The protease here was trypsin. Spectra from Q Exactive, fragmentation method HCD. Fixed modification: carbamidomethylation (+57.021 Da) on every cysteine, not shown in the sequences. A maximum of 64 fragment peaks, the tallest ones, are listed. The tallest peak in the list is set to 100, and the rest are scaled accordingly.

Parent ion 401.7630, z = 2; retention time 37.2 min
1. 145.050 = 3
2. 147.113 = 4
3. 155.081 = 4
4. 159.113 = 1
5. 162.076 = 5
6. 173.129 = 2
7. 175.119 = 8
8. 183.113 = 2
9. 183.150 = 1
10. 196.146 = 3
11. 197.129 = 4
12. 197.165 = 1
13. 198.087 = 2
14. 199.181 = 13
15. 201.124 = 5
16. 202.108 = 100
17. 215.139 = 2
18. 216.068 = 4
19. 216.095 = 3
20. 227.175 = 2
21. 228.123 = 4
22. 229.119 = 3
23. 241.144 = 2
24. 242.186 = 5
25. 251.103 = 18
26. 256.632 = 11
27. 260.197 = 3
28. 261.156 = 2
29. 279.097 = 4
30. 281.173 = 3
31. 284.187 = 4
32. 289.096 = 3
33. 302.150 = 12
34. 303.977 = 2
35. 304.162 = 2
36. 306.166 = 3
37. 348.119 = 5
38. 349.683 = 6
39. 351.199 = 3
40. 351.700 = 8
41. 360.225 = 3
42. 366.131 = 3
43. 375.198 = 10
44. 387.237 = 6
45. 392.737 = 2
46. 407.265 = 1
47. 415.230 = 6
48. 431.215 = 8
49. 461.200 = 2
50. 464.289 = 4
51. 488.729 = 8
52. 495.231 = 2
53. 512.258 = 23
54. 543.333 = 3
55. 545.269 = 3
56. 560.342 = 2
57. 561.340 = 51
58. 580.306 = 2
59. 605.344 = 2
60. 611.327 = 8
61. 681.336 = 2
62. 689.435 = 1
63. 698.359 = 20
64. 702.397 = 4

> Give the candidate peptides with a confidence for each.
LKPGFLK - near certain

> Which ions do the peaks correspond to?
147.113 y1 | 260.197 y2 | 407.265 y3 | 464.289 y4 | 561.340 y5 | 281.173 y5++ | 689.435 y6 | 242.186 b2 | 543.333 b5
Another precursor seems to contribute: ILDYSVHAER/3 at m/z 401.54, with 175.119 y1 | 227.175 b2 | 304.162 y2 | 375.198 y3 | 512.258 y4 | 611.327 y5 | 698.359 y6